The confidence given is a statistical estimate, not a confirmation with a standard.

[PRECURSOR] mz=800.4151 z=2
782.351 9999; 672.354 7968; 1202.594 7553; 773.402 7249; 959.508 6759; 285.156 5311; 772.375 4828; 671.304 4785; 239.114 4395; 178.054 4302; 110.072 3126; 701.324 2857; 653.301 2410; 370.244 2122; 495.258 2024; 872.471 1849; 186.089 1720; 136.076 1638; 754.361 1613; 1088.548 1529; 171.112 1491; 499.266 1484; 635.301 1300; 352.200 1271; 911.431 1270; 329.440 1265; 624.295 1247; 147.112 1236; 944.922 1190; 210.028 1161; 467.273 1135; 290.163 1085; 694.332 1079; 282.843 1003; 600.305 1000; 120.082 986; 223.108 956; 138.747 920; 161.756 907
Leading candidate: IGNLNESVTPADLEK 99%
Elemental formula: C68H114N18O26; Monoisotopic mass: 1598.8152 Da; Error: +0.3 ppm; Intensity explained: 42%; Bonds covered: 9 of 14; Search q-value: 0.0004; Protein: Insulin-like growth factor 2 mRNA-binding protein 1 (IGF2BP1, Q9NZI8); Location: 6-20; Species: Homo sapiens
Ion assignments:
y1 +K: 147.11
y6: 672.35
y7 +T: 773.40
y8 +V: 872.47
y9 +S: 959.51
y10 +E: 1088.55
y11 +N: 1202.59
b2 +IG: 171.11
b3 +N: 285.16
b5-NH3: 495.26
b6-NH3: 624.30

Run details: Taxonomy: Homo sapiens. The sample: strain: HEK293T; material: cell lysate immunoprecipitate; genotype: overexpression of tagged ZMYND8, ubiquitin and SPOP. The digest was prepared with trypsin. Acquisition instrument: LTQ Orbitrap Elite. Peaks come from MaxQuant's processed lists, in which most multiply charged fragments are given as 1+.